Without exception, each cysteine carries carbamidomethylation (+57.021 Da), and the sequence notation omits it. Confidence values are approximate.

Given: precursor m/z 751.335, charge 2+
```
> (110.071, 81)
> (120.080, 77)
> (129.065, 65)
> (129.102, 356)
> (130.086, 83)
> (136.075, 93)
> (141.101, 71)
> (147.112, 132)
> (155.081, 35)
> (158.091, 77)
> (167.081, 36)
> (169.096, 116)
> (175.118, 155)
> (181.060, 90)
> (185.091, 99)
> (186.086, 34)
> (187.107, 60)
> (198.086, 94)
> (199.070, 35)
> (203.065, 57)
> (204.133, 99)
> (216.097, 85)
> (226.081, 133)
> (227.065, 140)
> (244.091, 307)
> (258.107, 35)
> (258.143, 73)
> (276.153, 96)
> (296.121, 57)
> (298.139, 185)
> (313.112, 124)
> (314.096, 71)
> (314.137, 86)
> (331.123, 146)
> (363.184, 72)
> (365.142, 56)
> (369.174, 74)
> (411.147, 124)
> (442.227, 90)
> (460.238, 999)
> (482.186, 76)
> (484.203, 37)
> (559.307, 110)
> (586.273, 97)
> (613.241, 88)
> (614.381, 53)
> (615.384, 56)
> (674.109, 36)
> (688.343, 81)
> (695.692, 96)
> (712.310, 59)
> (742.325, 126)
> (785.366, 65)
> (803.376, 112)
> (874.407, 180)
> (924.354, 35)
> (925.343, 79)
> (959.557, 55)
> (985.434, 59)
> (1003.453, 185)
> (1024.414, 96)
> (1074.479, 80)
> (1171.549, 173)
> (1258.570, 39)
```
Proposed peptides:
#1 QDSPAEADEVPSEK, almost certain, 99%
Elemental formula: C61H96N16O28
Monoisotopic mass: 1500.6580 Da
Intensity explained: 77%
Bonds covered: 12 of 13
Protein match: aspartate--tRNA ligase (PTTT1_LOCUS7921, A0A8J9TF93)
Position in protein: 28-41
Neutral mass: 1500.655 Da
Residues whose order the peaks leave open: Q1-D2
Peak labels: [(129.102, "y1-18"), (130.086, "y1-17"), (141.101, "internal-PA-28"), (147.112, "y1"), (167.081, "internal-SP-18"), (169.096, "internal-PA"), (185.091, "internal-SP"), (203.065, "internal-DS"), (216.097, "a2"), (226.081, "b2-18"), (227.065, "b2-17"), (244.091, "b2"), (258.143, "y2-18"), (276.153, "y2"), (298.139, "internal-PAE"), (313.112, "b3-18"), (314.096, "b3-17"), (331.123, "b3"), (363.184, "y3"), (369.174, "internal-PAEA"), (411.147, "b4-17"), (442.227, "y4-18"), (460.238, "y4"), (482.186, "b5-17"), (484.203, "internal-PAEAD"), (559.307, "y5"), (586.273, "y11(2+)"), (613.241, "internal-PAEADE"), (688.343, "y6"), (742.325, "precursor-18(2+)"), (785.366, "y7-18"), (803.376, "y7"), (874.407, "y8"), (925.343, "b9-18"), (985.434, "y9-18"), (1003.453, "y9"), (1024.414, "b10-18"), (1074.479, "y10"), (1171.549, "y11"), (1258.570, "y12")]

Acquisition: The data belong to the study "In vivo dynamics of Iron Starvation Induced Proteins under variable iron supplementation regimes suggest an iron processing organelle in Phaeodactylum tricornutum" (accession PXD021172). The biological source of the sample is Phaeodactylum tricornutum. For digestion, trypsin was used. Spectra from Q Exactive Plus.